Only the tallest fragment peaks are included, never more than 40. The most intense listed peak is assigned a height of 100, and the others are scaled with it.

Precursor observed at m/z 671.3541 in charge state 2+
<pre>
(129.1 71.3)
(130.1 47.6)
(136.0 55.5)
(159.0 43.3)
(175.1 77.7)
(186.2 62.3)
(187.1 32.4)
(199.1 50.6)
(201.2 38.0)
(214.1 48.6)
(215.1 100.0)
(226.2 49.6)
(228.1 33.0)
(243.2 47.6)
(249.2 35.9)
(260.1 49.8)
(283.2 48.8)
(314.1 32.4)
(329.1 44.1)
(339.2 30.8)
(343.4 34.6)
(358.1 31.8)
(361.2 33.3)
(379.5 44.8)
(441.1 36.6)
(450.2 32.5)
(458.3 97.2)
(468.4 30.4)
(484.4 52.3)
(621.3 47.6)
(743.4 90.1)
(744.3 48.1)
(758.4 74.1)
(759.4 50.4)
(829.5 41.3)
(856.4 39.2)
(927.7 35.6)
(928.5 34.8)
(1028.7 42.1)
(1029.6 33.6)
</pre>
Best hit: ELATALGVEPGER
Match probability: 99%
Mods: none | Matched intensity: 35% | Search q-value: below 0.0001 | Taxon: Mycolicibacterium smegmatis | Observed mass: 1340.694 Da | Order taken from the database: E1-L2, G7-E9, G11-E12
Peak labels:
<pre>
(129.1 71.3) <none>
(130.1 47.6) <none>
(136.0 55.5) <none>
(159.0 43.3) <none>
(175.1 77.7) <y1>
(186.2 62.3) <none>
(187.1 32.4) <none>
(199.1 50.6) <none>
(201.2 38.0) <none>
(214.1 48.6) <none>
(215.1 100.0) <a2>
(226.2 49.6) <none>
(228.1 33.0) <none>
(243.2 47.6) <b2>
(249.2 35.9) <none>
(260.1 49.8) <none>
(283.2 48.8) <none>
(314.1 32.4) <b3>
(329.1 44.1) <none>
(339.2 30.8) <none>
(343.4 34.6) <none>
(358.1 31.8) <none>
(361.2 33.3) <y3>
(379.5 44.8) <none>
(441.1 36.6) <none>
(450.2 32.5) <none>
(458.3 97.2) <y4>
(468.4 30.4) <none>
(484.4 52.3) <none>
(621.3 47.6) <none>
(743.4 90.1) <y7>
(744.3 48.1) <y7 13C>
(758.4 74.1) <none>
(759.4 50.4) <none>
(829.5 41.3) <none>
(856.4 39.2) <y8>
(927.7 35.6) <y9>
(928.5 34.8) <none>
(1028.7 42.1) <y10>
(1029.6 33.6) <y10 13C>
</pre>

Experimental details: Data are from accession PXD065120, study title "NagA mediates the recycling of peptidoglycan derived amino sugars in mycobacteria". Origin (species): Mycolicibacterium smegmatis. Experimental condition: material: whole cells; medium: Middlebrook 7H9; time: mid-exponential phase (OD600 0.8); genotype: nagA deletion mutant. Proteins were cut into peptides with trypsin. Acquisition instrument: Orbitrap Fusion. Fragment tolerance: 0.5 m/z.